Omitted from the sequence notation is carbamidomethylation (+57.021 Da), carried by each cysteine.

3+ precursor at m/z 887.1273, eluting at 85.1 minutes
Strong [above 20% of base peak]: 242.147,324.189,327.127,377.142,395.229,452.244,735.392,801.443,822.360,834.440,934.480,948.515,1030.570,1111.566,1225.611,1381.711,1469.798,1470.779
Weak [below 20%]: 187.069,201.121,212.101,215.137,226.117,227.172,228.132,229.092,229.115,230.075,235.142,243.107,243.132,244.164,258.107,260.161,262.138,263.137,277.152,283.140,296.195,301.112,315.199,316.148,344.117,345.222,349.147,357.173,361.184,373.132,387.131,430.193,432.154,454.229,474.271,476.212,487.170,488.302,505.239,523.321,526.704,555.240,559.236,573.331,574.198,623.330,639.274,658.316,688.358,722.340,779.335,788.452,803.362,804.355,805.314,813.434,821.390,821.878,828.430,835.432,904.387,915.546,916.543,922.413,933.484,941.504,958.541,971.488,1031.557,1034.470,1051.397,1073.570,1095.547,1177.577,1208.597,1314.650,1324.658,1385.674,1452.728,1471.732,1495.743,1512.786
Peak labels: 822.36 (b7), 1073.57 (y9), 805.31 (b7-17), 488.30 (y4), 904.39 (b8-17), 262.14 (y2), 1495.74 (y13-17), 229.09 (b2), 344.12 (b3), 958.54 (y8), 813.43 (y14^2), 1512.79 (y13), 788.45 (y6), 1034.47 (b9)
Candidates, best first: {"NNDLSMFVLLPNDIDGLEK[Carbamyl]IIDK": "20%", "NNDLSMFVLLPNDIDGLEKIIDK[Carbamyl]": "5%"}
Same sequence; the site is what is uncertain.

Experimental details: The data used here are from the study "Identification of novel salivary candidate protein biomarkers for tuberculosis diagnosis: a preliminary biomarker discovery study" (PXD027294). Sample: Homo sapiens. The peptides result from digestion with trypsin. The instrument was Q Exactive, and the fragmentation method was HCD.